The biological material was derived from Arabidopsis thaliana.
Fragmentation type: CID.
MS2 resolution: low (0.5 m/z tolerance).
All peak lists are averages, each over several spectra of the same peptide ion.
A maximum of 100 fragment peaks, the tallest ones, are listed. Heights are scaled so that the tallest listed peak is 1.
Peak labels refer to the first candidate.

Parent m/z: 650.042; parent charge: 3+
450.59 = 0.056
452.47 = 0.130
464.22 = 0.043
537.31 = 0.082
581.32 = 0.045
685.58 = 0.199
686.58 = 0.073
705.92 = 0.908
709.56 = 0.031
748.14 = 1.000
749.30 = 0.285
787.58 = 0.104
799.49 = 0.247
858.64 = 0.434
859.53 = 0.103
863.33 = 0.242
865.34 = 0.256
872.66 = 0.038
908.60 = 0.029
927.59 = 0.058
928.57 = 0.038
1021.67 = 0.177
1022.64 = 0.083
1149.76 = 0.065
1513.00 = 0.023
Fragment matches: 464.22 -> y5++, 581.32 -> y7++, 685.58 -> y3+, 686.58 -> y3+ isotope, 705.92 -> b10++, 787.58 -> b5+, 799.49 -> y4+, 858.64 -> b6+, 859.53 -> b6+ isotope, 927.59 -> y5+, 928.57 -> y5+ isotope, 1021.67 -> b7+, 1022.64 -> b7+ isotope, 1149.76 -> b8+
Interpretation: [iTRAQ8plex]-AALNLAYQNFSK[iTRAQ8plex], 90%
Monoisotopic mass: 1947.1039 Da
Intensity explained: 54%
Bond coverage: 6 of 11
Protein match: Leucine--tRNA ligase, cytoplasmic (At1g09620, F4I116)
Location: 334-345